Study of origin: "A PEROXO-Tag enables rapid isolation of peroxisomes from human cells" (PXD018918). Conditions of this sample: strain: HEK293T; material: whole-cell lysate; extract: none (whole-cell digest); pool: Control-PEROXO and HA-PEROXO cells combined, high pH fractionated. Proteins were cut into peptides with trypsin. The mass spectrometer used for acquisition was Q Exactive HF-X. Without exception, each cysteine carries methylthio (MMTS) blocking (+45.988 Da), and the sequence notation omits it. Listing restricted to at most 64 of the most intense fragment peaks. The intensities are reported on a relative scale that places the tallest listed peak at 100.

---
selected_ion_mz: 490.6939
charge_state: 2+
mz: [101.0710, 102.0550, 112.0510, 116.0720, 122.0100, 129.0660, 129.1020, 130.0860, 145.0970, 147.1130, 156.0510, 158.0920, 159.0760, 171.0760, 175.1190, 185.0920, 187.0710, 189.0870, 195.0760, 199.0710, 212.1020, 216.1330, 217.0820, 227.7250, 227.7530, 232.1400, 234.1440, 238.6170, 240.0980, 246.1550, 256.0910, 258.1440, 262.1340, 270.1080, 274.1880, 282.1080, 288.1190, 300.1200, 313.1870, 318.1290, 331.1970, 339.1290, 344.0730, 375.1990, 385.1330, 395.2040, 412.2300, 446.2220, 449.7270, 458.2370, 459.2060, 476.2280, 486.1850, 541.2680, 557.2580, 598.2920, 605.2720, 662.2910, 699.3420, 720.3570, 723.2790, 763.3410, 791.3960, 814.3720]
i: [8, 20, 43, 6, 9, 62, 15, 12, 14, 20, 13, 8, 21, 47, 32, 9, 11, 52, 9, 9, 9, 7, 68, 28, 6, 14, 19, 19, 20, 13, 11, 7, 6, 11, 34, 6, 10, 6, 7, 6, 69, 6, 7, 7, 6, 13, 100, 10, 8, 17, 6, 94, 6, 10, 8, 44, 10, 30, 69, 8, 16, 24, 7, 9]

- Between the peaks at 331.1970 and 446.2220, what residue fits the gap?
  Peak-to-peak difference 115.0250; matches aspartate (D), residue mass 115.0269.

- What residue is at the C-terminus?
  Lysine, i.e. K.

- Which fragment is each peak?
  y1 +K (147.11); y2 +S (234.14); y3 +P (331.20); y4 +D (446.22); y6 +CQ (723.28); y1-H2O (129.10); y1-NH3 (130.09); y2-H2O (216.13); y3-H2O (313.19); y5-NH3 (557.26); b2-H2O (240.10); a1 (102.06); immonium Q (101.07)

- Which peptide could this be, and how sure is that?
  * EQCQDPSK [0.99]